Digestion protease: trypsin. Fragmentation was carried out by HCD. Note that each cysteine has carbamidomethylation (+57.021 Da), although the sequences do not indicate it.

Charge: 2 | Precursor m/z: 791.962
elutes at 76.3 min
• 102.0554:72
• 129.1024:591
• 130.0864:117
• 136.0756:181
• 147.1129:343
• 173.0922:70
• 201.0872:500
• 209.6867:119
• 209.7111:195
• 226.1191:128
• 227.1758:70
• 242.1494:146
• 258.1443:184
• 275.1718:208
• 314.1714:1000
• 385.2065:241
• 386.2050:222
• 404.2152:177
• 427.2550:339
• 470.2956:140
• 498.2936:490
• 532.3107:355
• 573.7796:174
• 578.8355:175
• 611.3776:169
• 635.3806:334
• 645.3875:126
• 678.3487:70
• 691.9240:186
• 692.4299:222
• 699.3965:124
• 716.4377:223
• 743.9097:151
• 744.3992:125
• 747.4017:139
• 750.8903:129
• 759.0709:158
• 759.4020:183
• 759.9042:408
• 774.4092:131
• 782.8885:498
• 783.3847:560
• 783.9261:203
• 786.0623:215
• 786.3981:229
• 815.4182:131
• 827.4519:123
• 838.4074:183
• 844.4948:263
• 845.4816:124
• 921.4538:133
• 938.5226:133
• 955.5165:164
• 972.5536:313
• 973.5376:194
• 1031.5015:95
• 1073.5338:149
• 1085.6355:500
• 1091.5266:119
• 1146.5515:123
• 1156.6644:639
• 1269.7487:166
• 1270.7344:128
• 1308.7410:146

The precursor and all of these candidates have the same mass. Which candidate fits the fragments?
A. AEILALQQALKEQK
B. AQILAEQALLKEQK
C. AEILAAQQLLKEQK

Answer: A

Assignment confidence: 99%
Peak annotations: b3 at 314.1714, y10 at 1156.6644, y1-H2O at 129.1024, b2 at 201.0872, y9 at 1085.6355, b5 at 498.2936, y4 at 532.3107, y1 at 147.1129, b4 at 427.2550, y11^2 at 635.3806, y8 at 972.5536, y7 at 844.4948, y6 at 716.4377, y3-H2O at 386.2050, y12^2 isotope at 692.4299, y2 at 275.1718, y12^2 at 691.9240, y2-NH3 at 258.1443, y3 at 404.2152, y10^2 at 578.8355, b6 at 611.3776, y11 at 1269.7487, y8-NH3 at 955.5165, int. LQ at 242.1494, b12 at 1308.7410, a5 at 470.2956, b9 at 938.5226, y5 at 645.3875, y6-NH3 at 699.3965, y7-NH3 at 827.4519, y1-NH3 at 130.0864, immonium E at 102.0554, int. IL at 227.1758, a2 at 173.0922